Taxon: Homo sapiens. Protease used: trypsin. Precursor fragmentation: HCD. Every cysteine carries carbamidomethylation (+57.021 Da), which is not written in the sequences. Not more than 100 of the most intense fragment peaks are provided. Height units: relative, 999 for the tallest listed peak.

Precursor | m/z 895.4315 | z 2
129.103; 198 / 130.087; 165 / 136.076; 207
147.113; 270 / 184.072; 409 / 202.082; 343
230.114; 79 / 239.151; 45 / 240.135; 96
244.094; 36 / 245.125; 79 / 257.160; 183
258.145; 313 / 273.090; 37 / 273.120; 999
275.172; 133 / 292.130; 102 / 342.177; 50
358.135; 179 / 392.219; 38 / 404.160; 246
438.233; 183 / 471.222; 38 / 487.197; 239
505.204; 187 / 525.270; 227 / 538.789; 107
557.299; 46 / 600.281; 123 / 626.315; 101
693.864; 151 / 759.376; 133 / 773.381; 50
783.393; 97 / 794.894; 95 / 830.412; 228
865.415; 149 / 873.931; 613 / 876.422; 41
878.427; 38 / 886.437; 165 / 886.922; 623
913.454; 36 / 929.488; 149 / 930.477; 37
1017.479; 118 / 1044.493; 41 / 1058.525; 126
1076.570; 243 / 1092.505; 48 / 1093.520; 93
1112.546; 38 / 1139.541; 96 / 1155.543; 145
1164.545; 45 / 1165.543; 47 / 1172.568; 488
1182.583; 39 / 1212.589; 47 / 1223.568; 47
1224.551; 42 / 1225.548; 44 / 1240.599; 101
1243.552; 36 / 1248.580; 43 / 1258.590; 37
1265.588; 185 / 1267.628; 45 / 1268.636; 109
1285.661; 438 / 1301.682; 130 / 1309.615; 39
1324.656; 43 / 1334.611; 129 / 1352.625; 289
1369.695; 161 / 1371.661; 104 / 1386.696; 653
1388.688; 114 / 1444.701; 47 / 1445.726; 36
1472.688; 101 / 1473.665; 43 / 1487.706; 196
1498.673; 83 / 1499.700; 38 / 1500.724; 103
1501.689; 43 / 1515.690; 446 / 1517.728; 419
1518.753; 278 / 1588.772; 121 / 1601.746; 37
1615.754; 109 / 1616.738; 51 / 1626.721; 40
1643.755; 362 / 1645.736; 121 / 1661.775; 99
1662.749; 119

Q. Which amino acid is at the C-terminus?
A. Lysine, written K.

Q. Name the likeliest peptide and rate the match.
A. (carb)-SAAMTLNERFTSYQK, probability 0.99

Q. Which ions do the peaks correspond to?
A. y1-H2O at 129.103 | y1-NH3 at 130.087 | Y immonium at 136.076 | y1 at 147.113 | b2-H2O at 184.072 | b2 at 202.082 | NE internal at 244.094 | a3 at 245.125 | y2-H2O at 257.160 | y2-NH3 at 258.145 | b3 at 273.120 | y2 at 275.172 | YQ internal at 292.130 | b4 at 404.160 | y3 at 438.233 | b5-H2O at 487.197 | b5 at 505.204 | y4 at 525.270 | b6-H2O at 600.281 | y5 at 626.315 | y11^2 at 693.864 | y12^2 at 759.376 | y6 at 773.381 | y13^2 at 794.894 | y14^2 at 830.412 | prec-H2O^2 at 886.437 | prec-NH3^2 at 886.922 | y7 at 929.488 | b9 at 1017.479 | y8 at 1058.525 | y9-NH3 at 1155.543 | b10 at 1164.545 | b10 iso1 at 1165.543 | y9 at 1172.568 | b11-NH3 at 1248.580 | b11 at 1265.588 | y10-H2O at 1267.628 | y10-NH3 at 1268.636 | y10 at 1285.661 | b12-H2O at 1334.611 | b12 at 1352.625 | y11 at 1386.696 | b13-NH3 at 1498.673 | y12-NH3 at 1500.724 | b13 at 1515.690 | y12 at 1517.728 | y13 at 1588.772 | a14 at 1615.754 | b14-NH3 at 1626.721 | b14 at 1643.755

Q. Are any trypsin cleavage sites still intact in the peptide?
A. The count is 1, after R9.

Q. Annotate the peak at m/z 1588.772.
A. m/z: 1588.772 | Ion: y13 | Description: the last 13 residues (AMTLNERFTSYQK), charge 1+

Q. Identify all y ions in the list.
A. y1, y2, y3, y4, y5, y6, y7, y8, y9, y10, y11, y12, y13 and y14.

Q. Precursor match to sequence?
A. The calculated m/z comes out at 895.4305, for an error of +1.1 ppm.